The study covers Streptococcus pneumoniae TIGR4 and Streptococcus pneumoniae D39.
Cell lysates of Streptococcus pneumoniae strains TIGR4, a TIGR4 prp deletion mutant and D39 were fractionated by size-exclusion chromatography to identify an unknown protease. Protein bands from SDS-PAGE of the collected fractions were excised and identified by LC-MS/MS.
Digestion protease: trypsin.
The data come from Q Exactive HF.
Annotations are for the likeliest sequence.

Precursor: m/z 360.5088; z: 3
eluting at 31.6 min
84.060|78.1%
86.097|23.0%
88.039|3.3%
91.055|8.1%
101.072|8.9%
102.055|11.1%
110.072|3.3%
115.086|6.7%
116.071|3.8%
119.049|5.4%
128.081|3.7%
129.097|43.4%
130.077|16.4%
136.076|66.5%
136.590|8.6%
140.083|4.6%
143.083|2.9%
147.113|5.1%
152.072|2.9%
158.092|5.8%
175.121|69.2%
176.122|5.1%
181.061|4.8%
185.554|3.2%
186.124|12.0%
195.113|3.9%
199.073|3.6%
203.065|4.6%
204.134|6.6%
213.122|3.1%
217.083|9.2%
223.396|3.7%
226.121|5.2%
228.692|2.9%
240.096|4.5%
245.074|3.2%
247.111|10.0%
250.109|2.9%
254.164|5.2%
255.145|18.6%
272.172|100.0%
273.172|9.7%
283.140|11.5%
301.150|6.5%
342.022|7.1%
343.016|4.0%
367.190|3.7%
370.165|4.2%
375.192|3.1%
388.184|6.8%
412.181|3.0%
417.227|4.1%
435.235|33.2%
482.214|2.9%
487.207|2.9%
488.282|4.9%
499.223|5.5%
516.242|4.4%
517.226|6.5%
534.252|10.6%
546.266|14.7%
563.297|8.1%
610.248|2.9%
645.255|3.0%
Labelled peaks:
* 175.121 = y(1) +R
* 272.172 = y(2) +P
* 136.590 = y(2)++
* 435.235 = y(3) +Y
* 563.297 = y(4) +Q
* 186.124 = b(2) +GK
* 301.150 = b(3) +D
* 388.184 = b(4) +S
* 517.226 = b(5) +E
* 158.092 = y(1)-NH3
* 254.164 = y(2)-H2O
* 255.145 = y(2)-NH3
* 417.227 = y(3)-H2O
* 546.266 = y(4)-NH3
* 283.140 = b(3)-H2O
* 499.223 = b(5)-H2O
* 250.109 = b(5)-H2O++
* 199.073 = SE-H2O internal
* 203.065 = DS internal
* 217.083 = SE internal
* 88.039 = immonium D
* 101.072 = immonium Q
* 102.055 = immonium E
* 136.076 = immonium Y
* 176.122 = y(1) isotope
Best hit: GKDSEQYPR
P(correct): 0.99
Mods: none
Elemental formula: C45H70N14O17
Calculated monoisotopic mass: 1078.5043 Da
Precursor error: +0.2 ppm
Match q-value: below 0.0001
Protein's organism: Streptococcus pneumoniae
Order not shown by the fragments: G1-K2